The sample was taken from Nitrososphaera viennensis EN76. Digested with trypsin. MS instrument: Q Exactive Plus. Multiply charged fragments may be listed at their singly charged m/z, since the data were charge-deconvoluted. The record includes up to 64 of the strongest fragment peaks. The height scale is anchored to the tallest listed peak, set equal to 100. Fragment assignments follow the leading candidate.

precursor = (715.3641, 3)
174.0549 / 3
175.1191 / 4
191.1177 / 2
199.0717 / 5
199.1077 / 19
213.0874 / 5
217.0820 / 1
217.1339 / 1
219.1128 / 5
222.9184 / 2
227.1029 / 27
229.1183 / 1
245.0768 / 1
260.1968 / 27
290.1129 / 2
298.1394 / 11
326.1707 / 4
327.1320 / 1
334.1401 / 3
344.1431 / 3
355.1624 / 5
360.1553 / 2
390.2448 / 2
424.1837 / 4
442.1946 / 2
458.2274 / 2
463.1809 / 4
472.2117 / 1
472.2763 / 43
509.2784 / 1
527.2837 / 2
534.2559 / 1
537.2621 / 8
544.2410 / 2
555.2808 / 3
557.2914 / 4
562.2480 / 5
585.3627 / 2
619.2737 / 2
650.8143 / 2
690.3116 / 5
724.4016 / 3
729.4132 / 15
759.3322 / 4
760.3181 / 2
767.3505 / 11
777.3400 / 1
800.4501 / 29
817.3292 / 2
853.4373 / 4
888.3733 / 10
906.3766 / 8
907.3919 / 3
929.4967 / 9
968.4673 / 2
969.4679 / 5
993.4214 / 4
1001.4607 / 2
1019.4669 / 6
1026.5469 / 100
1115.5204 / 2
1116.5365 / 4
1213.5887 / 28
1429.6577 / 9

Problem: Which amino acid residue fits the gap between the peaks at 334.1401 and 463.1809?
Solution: A gap of 129.0408 fits glutamate (E), residue mass 129.0426.

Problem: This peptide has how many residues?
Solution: It has 21 residues.

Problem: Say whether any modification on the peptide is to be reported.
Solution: Negative.

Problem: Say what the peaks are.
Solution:
| m/z | ion |
|---|---|
| 260.1968 | y2 |
| 472.2763 | y4 |
| 585.3627 | y5 |
| 729.4132 | y7 |
| 800.4501 | y8 |
| 929.4967 | y9 |
| 1026.5469 | y10 |
| 219.1128 | b2 |
| 334.1401 | b3 |
| 463.1809 | b4 |
| 562.2480 | b5 |
| 619.2737 | b6 |
| 690.3116 | b7 |
| 777.3400 | b8 |
| 906.3766 | b9 |
| 1019.4669 | b10 |
| 544.2410 | b5-H2O |
| 759.3322 | b8-H2O |
| 888.3733 | b9-H2O |
| 1001.4607 | b10-H2O |
| 191.1177 | a2 |
| 534.2559 | a5 |
| 199.0717 | internal SE-H2O |
| 199.1077 | internal PE-CO |
| 213.0874 | internal PD |
| 217.0820 | internal SE |
| 227.1029 | internal PE |
| 229.1183 | internal EV |
| 245.0768 | internal DE |
| 298.1394 | internal PEA |
| 326.1707 | internal VPE |
| 344.1431 | internal DEV |
| 355.1624 | internal PEAG |
| 442.1946 | internal PEAGS |
| 555.2808 | internal PEAGSI |

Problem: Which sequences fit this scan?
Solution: FADEVGASELVPEAGSIPDIK
Match confidence: 0.99
Alternatives: none

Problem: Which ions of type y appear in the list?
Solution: y2, y4, y5, y7, y8, y9 and y10.

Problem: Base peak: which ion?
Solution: That peak, m/z 1026.5469, is y10: the last 10 residues (PEAGSIPDIK), charge 1+.